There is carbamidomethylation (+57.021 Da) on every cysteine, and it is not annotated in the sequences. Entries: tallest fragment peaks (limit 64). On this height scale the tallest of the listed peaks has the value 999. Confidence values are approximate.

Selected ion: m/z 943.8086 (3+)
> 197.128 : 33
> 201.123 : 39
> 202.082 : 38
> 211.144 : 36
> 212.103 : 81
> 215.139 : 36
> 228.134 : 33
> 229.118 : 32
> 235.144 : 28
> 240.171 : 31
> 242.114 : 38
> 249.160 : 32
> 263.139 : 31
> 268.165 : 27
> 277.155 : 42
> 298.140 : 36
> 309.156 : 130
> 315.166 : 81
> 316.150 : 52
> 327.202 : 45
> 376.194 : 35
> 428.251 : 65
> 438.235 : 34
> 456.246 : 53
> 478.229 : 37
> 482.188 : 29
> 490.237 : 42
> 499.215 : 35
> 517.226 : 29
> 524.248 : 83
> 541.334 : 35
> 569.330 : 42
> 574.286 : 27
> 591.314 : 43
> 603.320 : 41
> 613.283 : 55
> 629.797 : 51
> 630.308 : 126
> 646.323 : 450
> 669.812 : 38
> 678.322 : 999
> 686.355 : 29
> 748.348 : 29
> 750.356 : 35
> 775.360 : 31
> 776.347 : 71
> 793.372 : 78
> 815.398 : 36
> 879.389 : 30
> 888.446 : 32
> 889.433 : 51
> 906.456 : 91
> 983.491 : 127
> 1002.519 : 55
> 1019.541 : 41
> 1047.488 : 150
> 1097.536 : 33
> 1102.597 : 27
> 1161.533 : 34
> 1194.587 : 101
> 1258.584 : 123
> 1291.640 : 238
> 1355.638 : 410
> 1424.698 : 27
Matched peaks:
376.194,y3
490.237,y4
603.320,y5
750.356,y6
1047.488,y9
524.248,y9^2
1161.533,y10
1258.584,y11
629.797,y11^2
1355.638,y12
678.322,y12^2
316.150,b3
517.226,b5
630.308,b6
793.372,b7
906.456,b8
1019.541,b9
686.355,y6-CH4SO
815.398,y7-CH4SO
983.491,y9-CH4SO
1097.536,y10-CH4SO
1194.587,y11-CH4SO
1291.640,y12-CH4SO
646.323,y12-CH4SO^2
669.812,y12-NH3^2
298.140,b3-H2O
499.215,b5-H2O
613.283,b6-NH3
775.360,b7-H2O
776.347,b7-NH3
888.446,b8-H2O
889.433,b8-NH3
1002.519,b9-NH3
197.128,internal IT-H2O
201.123,internal IS
202.082,internal SN
211.144,internal PI
212.103,internal PN
215.139,internal IT
228.134,internal NL
229.118,internal DI
242.114,internal SGP
249.160,internal LY-CO
268.165,internal GPI
277.155,internal LY
309.156,internal PPN
315.166,internal ISN
428.251,internal ISNL
478.229,internal SNLY
Likeliest peptide: SDISNLYIITSGPIPPNPAEM[Oxidation]LNSNR (high)
Elemental formula: C122H197N33O42S
Cleavages seen: 14 of 25
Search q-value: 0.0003
Protein: non-specific protein-tyrosine kinase (Cthe_1363, A3DF66)
Residues: 351-376
Stretches of unproven order: S1-I3, S4-N5, T10-I14, P18-E20, S24-R26

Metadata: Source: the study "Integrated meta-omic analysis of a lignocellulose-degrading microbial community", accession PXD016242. Digestion was done with trypsin. Precursors were fragmented using HCD; instrument: Q Exactive.